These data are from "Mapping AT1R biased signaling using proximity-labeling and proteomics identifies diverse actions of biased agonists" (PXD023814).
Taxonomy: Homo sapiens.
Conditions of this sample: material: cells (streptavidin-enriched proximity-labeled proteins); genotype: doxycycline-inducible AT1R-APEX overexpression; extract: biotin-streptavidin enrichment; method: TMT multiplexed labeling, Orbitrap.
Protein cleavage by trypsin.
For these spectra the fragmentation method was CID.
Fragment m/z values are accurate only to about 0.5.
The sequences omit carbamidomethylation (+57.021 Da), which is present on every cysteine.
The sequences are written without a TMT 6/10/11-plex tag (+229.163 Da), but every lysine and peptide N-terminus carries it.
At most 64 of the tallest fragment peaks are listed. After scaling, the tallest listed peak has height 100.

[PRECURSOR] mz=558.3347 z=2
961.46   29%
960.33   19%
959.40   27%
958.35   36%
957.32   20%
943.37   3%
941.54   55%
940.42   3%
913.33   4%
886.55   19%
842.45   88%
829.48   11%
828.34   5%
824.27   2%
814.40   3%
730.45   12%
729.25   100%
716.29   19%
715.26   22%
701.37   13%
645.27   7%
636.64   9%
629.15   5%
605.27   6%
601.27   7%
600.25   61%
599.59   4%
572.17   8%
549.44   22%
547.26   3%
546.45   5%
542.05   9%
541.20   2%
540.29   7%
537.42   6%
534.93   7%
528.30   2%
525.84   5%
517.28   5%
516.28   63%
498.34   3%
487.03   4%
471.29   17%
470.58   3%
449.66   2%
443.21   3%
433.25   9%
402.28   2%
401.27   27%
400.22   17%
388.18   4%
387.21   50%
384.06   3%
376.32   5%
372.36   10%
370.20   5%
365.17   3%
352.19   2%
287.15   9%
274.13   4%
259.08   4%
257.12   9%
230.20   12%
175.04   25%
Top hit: GLEAEVLR
Confidence in the match: medium, 70%
Other contenders: none in contention
Measured neutral mass: 1114.655 Da
Marked peaks: 175.04 [y1], 387.21 [y3], 516.28 [y4], 716.29 [y6], 829.48 [y7], 287.15 [b1], 400.22 [b2], 600.25 [b4], 729.25 [b5], 828.34 [b6], 941.54 [b7], 370.20 [y3-NH3], 498.34 [y4-H2O], 372.36 [a2], 701.37 [a5], 549.44 [precursor-H2O^2], 388.18 [y3 isotope], 517.28 [y4 isotope], 601.27 [b4 isotope]